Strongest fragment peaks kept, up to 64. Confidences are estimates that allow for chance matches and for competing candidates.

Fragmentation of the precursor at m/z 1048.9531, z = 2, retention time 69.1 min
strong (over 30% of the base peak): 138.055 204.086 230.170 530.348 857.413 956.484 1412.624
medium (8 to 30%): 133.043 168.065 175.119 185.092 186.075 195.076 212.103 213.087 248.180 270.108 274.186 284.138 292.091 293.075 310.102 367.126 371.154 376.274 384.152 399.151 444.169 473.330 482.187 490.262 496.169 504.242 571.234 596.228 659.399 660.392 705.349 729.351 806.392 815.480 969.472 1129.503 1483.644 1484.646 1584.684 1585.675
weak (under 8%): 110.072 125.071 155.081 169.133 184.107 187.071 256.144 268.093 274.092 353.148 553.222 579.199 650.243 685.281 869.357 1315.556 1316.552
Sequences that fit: {"NPDGETAPWC(cam)YTTNSEVR": "99%"}
Modifications: carbamidomethylation on C10; Formula: C88H129N25O33S; Calculated mass: 2095.8905 Da; Precursor mass error: +0.5 ppm; Intensity explained: 43%; Bonds covered: 13 of 17
What each peak is:
- 133.043: imm C(cam)
- 175.119: y1+
- 184.107: a2+
- 195.076: b2-NH3+
- 212.103: b2+
- 270.108: int PDG
- 274.186: y2+
- 310.102: b3-NH3+
- 367.126: b4-NH3+
- 384.152: b4+
- 399.151: int PDGE
- 444.169: int PWC(cam)
- 490.262: y4+
- 496.169: b5-NH3+
- 571.234: int PDGETA
- 596.228: b6-H2O+
- 685.281: b7+
- 705.349: y6+
- 806.392: y7+
- 969.472: y8+
- 1129.503: y9+
- 1315.556: y10+
- 1316.552: y10+ 13C
- 1412.624: y11+
- 1483.644: y12+
- 1484.646: y12+ 13C
- 1584.684: y13+
- 1585.675: y13+ 13C

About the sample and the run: The sample derives from Canis lupus familiaris. The study profiles cerebrospinal fluid proteins in dogs with intervertebral disc herniation and in healthy control dogs, to find disease-related proteins and pathways. Nine affected and six healthy dogs were labelled with TMT 10-plex across two multiplexed experiments, each including a pooled internal standard. Metabolomics was done separately. Recorded for this sample: material: cerebrospinal fluid; multiplexed groups: intervertebral disc herniation and healthy control, with pooled internal standard. Cleavage enzyme: trypsin. Measurements were performed with Q Exactive Plus as the instrument.